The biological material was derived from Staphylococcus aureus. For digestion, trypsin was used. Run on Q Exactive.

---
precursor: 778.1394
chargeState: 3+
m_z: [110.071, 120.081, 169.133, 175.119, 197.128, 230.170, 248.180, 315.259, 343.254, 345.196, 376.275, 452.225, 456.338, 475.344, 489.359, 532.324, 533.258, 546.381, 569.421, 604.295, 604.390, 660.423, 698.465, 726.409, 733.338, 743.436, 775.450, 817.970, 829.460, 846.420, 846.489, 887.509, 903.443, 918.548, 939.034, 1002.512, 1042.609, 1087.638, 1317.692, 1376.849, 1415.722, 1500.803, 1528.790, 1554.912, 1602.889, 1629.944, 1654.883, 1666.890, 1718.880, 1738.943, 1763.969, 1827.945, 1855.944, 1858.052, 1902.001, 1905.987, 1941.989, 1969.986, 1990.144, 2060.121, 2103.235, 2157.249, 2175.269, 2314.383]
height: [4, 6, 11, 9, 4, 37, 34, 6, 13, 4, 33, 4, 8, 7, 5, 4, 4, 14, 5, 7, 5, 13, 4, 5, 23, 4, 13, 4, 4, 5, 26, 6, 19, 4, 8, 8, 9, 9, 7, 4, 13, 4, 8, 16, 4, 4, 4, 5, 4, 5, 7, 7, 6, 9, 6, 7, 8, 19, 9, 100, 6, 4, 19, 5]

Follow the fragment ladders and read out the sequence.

A neutral mass of 2331.396 Da follows from the precursor at m/z 778.1394 with charge 3+.

From a start of water plus a proton (19.018), the y ions read from the C-terminal end:
y1 376.275: +357.257 = K(+229.16)
y2 475.344: +99.069 = V
y3 604.390: +129.046 = E
y? 918.548: +314.158 = a stretch that the mass alone does not identify
y? 1376.849: +458.301 = a gap consistent with K(+229.16) + T
y? 1763.969: +387.120 = a stretch that the mass alone does not identify
y? 1990.144: +226.175 = perhaps L/I + L/I
Remaining mass between the last y ion and MH+: 342.26 = L/I with the terminal +229.16

In the b series, reading runs from the N-terminus and begins at a proton (1.007):
b1 343.254: +342.247 = L/I with the terminal +229.16
b2 456.338: +113.084 = L/I
b3 569.421: +113.083 = L/I
b4 698.465: +129.044 = E
b? 1629.944: +931.479 = a stretch that the mass alone does not identify
b? 1858.052: +228.108 = a gap consistent with D + L/I, or E + V, or M + P
The gap from the last b ion to the whole peptide (MH+, less water) is 456.34, which corresponds to a gap consistent with K(+229.16) + V

Given the precursor mass, the b ion at 698.465 and the y ion at 1376.849 break bonds that are 258.10 apart: perhaps E + E
Given the precursor mass, the b ion at 1629.944 and the y ion at 918.548 break bonds that are 215.08 apart: a gap consistent with N + T, or Q + S
Given the precursor mass, the b ion at 1629.944 and the y ion at 604.390 break bonds that are 99.08 apart: V

Together the steps give [TMT6plex]-LLLE[gap 258.10][gap 458.301][gap 215.08]VEVK[TMT6plex], with each open stretch written as its mass. Read L as L or I.

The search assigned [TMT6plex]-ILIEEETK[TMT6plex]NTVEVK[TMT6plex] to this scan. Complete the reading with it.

258.10: EE, 258.085 by calculation
458.301: TK[TMT6plex], 458.306 by calculation
215.08: NT, 215.091 by calculation
Calculated mass 2331.387 Da; observed 2331.396 Da.

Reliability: high, 99%
Peaks accounted for: 230.170: whole tag; 315.259: a1; 343.254: b1; 376.275: y1; 456.338: b2; 475.344: y2; 569.421: b3; 604.390: y3; 698.465: b4; 817.970: y10 2+; 918.548: y6; 939.034: y12 2+; 1376.849: y8; 1629.944: b10; 1763.969: y11; 1858.052: b12; 1990.144: y13